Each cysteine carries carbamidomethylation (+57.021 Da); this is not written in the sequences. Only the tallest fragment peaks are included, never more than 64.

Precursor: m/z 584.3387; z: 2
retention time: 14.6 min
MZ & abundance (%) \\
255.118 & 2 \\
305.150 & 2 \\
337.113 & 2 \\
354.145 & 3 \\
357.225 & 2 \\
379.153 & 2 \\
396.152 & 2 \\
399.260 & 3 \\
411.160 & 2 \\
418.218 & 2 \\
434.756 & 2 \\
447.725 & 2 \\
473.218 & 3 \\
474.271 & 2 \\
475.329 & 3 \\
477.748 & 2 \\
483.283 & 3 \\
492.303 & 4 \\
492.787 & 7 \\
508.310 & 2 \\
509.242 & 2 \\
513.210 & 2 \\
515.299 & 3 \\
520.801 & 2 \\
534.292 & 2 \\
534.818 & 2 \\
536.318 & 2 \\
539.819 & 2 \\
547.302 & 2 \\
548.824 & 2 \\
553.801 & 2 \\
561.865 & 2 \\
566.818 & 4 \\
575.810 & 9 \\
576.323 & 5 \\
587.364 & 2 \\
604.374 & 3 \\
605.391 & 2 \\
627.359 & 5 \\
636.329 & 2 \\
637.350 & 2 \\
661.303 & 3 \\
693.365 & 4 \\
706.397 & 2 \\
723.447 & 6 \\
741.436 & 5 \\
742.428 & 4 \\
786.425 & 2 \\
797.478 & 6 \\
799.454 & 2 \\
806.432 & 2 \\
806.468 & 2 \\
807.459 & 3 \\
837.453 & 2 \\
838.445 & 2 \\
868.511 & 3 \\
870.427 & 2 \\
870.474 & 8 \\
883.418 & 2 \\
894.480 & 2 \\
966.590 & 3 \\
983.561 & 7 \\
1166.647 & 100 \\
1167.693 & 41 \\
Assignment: AILEHEISKK
Reliability: strong, 90%
Elemental formula: C52H90N14O16
Error: -2.6 ppm
Matched intensity: 12%
Cleavages seen: 6 of 9
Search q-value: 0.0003
Source protein: Glucose-6-phosphate 1-dehydrogenase 5, cytoplasmic (G6PD5, Q9LK23)
Residues: 128-137
Species: Arabidopsis thaliana
Fragment annotation: {"y4": 475.329, "y5": 604.374, "y6": 741.436, "y7": 870.474, "y8": 983.561, "y9²⁺": 548.824, "b6": 693.365, "y8-H2O²⁺": 483.283, "y9-H2O²⁺": 539.819}

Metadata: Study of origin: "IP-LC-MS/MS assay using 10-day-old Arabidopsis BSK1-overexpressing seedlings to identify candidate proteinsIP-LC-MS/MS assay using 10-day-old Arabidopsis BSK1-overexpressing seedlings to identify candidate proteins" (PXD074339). Derived from Arabidopsis thaliana. The sample: material: seedlings; time: 10 days; extract: anti-GFP immunoprecipitation. Protein digestion was performed with trypsin. The fragmentation method was CID, and the measurements were made on timsTOF Pro.